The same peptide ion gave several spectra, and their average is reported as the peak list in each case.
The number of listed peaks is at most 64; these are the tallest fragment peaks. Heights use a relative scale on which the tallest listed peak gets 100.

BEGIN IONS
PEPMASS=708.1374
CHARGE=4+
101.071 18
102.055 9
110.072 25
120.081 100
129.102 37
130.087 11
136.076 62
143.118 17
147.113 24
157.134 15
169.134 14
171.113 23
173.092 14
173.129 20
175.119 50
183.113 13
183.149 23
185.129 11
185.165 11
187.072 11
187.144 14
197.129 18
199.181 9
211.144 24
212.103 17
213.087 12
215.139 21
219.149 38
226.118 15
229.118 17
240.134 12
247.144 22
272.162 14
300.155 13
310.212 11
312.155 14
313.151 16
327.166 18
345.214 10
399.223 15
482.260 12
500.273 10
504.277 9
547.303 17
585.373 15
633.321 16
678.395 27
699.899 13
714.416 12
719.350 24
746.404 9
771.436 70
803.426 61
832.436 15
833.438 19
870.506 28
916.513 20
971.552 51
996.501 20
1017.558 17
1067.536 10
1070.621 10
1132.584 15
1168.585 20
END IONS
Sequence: ISN[Deamidated]MDEIKELIKLSGSVTVGETPVIR (highly likely, 90%)
Mods: deamidation on N3
Calculated mass: 2828.5205 Da
Matched intensity: 20%
Protein: PTS system glucose-specific EIIA component (crr, P69783)
Taxon: Escherichia coli
Identified fragments:
102.055 imm(E)
173.129 a2
175.119 y1
183.113 b2-H2O
585.373 y5
714.416 y6
771.436 y7
870.506 y8
971.552 y9
1070.621 y10

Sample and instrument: Organism of origin: Escherichia coli. Fragmentation: HCD.